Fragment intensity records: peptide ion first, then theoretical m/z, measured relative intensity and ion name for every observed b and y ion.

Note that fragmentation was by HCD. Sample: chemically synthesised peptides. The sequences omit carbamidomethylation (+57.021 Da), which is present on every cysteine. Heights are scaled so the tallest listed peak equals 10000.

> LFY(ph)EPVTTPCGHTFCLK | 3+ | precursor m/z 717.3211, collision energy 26
1321.603 / 800 y11
1220.555 / 700 y10
1119.507 / 3301 y9
1031.448 / 400 b8
1018.936 / 1200 y16++
945.883 / 2400 b15++
945.402 / 6099 y15++
862.424 / 500 y7
829.353 / 800 b6
823.887 / 1300 y14++
759.366 / 10000 y13++
710.839 / 300 y12++
661.305 / 1801 y11++
633.232 / 2500 b4
610.781 / 1200 y10++
567.296 / 200 y4
560.257 / 3899 y9++
511.731 / 200 y8++
504.189 / 2500 b3
420.228 / 200 y3
261.160 / 1801 b2
147.113 / 700 y1

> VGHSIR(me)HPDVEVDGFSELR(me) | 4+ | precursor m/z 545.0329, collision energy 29
837.410 / 700 y7
830.416 / 400 b15++
801.448 / 900 b7
756.881 / 6499 b14++
728.371 / 1899 b13++
722.383 / 1300 y6
670.857 / 2100 b12++
665.362 / 800 y5
621.323 / 8198 b11++
556.802 / 1600 b10++
518.293 / 10000 y4
507.267 / 1700 b9++
504.923 / 100 b14+++
485.916 / 300 b13+++
431.261 / 2300 y3
414.551 / 600 b11+++
401.228 / 300 b7++
371.537 / 200 b10+++
333.184 / 400 y5++
302.219 / 2700 y2
294.156 / 300 b3
259.650 / 900 y4++
189.135 / 700 y1

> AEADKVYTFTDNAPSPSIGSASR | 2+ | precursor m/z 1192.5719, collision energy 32
1869.898 / 1300 y18
1770.829 / 5298 y17
1610.733 / 400 b15
1607.766 / 4099 y16
1506.718 / 3601 y15
1426.649 / 1200 b13
1359.650 / 3701 y14
1355.611 / 400 b12
1258.602 / 2500 y13
1241.568 / 1100 b11
1143.575 / 4800 y12
1126.542 / 600 b10
1092.532 / 400 y21++
1029.532 / 2500 y11
1026.481 / 300 b20++
1025.494 / 1100 b9
999.500 / 1300 y19++
958.495 / 10000 y10
878.425 / 1000 b8
861.442 / 1000 y9
777.378 / 3000 b7
774.410 / 3101 y8
677.358 / 400 y7
614.314 / 8398 b6
590.326 / 600 y6
515.246 / 2100 b5
477.242 / 3101 y5
420.220 / 400 y4
387.151 / 2800 b4
333.188 / 500 y3
272.124 / 900 b3
262.151 / 600 y2
201.087 / 2400 b2
175.119 / 700 y1

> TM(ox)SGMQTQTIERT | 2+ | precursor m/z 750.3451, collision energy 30
1251.600 / 10000 y11
1164.568 / 3000 y10
1107.546 / 1600 y9
976.506 / 4600 y8
848.447 / 5400 y7
753.291 / 300 b7
747.400 / 2200 y6
699.821 / 500 y12++
690.816 / 800 b12++
652.243 / 600 b6
626.304 / 200 y11++
619.341 / 3301 y5
524.184 / 1000 b5
518.293 / 1700 y4
405.209 / 3000 y3
393.144 / 1200 b4
336.122 / 1200 b3
276.167 / 1899 y2
249.090 / 5200 b2

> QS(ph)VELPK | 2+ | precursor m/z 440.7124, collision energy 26
752.359 / 500 y6
734.312 / 100 b6
637.259 / 300 b5
585.361 / 700 y5
524.175 / 400 b4
486.292 / 3000 y4
357.250 / 3501 y3
296.064 / 200 b2
244.166 / 10000 y2
147.113 / 1300 y1

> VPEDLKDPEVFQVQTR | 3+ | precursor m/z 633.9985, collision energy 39
1346.706 / 300 y11
1218.611 / 1400 y10
1103.584 / 6299 y9
1023.499 / 900 b9
1006.532 / 1100 y8
877.489 / 3601 y7
797.404 / 1100 b7
778.421 / 10000 y6
682.377 / 600 b6
673.857 / 200 y11++
631.352 / 7002 y5
554.282 / 500 b5
552.296 / 400 y9++
512.253 / 1200 b9++
503.294 / 6802 y4
441.198 / 1400 b4
404.225 / 3301 y3
399.206 / 200 b7++
389.714 / 100 y6++
326.171 / 1700 b3
276.167 / 1400 y2
197.128 / 1100 b2
175.119 / 3301 y1

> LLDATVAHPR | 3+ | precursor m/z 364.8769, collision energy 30
866.448 / 1500 y8
751.421 / 1801 y7
680.384 / 4199 y6
579.336 / 5098 y5
490.270 / 300 y9++
480.268 / 10000 y4
433.728 / 800 y8++
411.229 / 100 b8++
409.231 / 3301 y3
376.214 / 800 y7++
340.696 / 1600 y6++
290.172 / 1000 y5++
272.172 / 4299 y2
240.638 / 1100 y4++
227.175 / 700 b2
205.119 / 600 y3++
175.119 / 2300 y1

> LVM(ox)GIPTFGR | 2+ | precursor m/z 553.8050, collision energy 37
894.450 / 900 y8
747.415 / 3201 y7
690.393 / 400 y6
577.309 / 10000 y5
480.257 / 300 y4
417.217 / 600 b4
379.209 / 300 y3
360.195 / 600 b3
289.158 / 300 y5++
232.140 / 200 y2
213.160 / 1300 b2
175.119 / 500 y1

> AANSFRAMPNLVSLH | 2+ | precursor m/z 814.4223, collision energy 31
1472.768 / 2300 b14
1359.684 / 1300 b13
1272.652 / 1801 b12
1173.583 / 1300 b11
1060.499 / 1400 b10
981.519 / 100 y9
849.404 / 2200 b8
779.441 / 700 y7
743.385 / 100 y13++
718.363 / 200 b7
680.346 / 500 b13++
647.326 / 300 b6
636.830 / 200 b12++
587.295 / 1600 b11++
568.345 / 200 y5
530.753 / 1200 b10++
473.732 / 200 b9++
455.261 / 700 y4
356.193 / 3000 y3
269.161 / 1899 y2
156.077 / 10000 y1
143.081 / 100 b2

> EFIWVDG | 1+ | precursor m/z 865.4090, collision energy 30
675.350 / 1000 b5
576.282 / 3601 b4
476.214 / 800 y4
390.202 / 6401 b3
290.135 / 500 y3
277.118 / 10000 b2

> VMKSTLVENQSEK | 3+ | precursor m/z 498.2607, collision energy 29
1134.564 / 800 y10
1047.532 / 200 y9
946.484 / 200 y8
833.400 / 3201 y7
759.443 / 1000 b7
734.332 / 10000 y6
697.353 / 1400 y12++
660.375 / 6099 b6
631.833 / 1899 y11++
605.289 / 4500 y5
547.291 / 1100 b5
491.246 / 800 y4
417.204 / 500 y7++
363.187 / 1600 y3
330.691 / 300 b6++
276.155 / 500 y2
231.116 / 300 b2
147.113 / 1899 y1

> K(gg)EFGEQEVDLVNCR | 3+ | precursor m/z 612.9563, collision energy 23
1289.601 / 400 b10
1176.517 / 1801 b9
1061.490 / 800 b8
1004.483 / 500 y8
962.421 / 5400 b7
875.440 / 2000 y7
833.379 / 1899 b6
776.372 / 10000 y6
705.320 / 1600 b5
661.345 / 2900 y5
645.304 / 1200 b10++
631.296 / 500 y10++
588.762 / 3201 b9++
576.278 / 200 b4
548.261 / 6099 y4
531.249 / 1000 b8++
519.256 / 500 b3
481.714 / 3201 b7++
449.193 / 5200 y3
438.224 / 500 y7++
417.193 / 700 b6++
388.690 / 500 y6++
372.188 / 800 b2
353.164 / 300 b5++
335.150 / 600 y2
331.176 / 600 y5++
274.634 / 300 y4++

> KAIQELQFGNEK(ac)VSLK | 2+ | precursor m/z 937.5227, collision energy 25
1527.817 / 2700 b13
1433.763 / 4399 y12
1304.721 / 7798 y11
1191.637 / 7700 y10
1063.578 / 7900 y9
958.536 / 4700 b8
916.510 / 8398 y8
811.467 / 4199 b7
683.409 / 5801 b6
570.325 / 2600 b5
446.297 / 1899 y4
347.229 / 10000 y3
313.223 / 2100 b3
260.197 / 1300 y2
147.113 / 1700 y1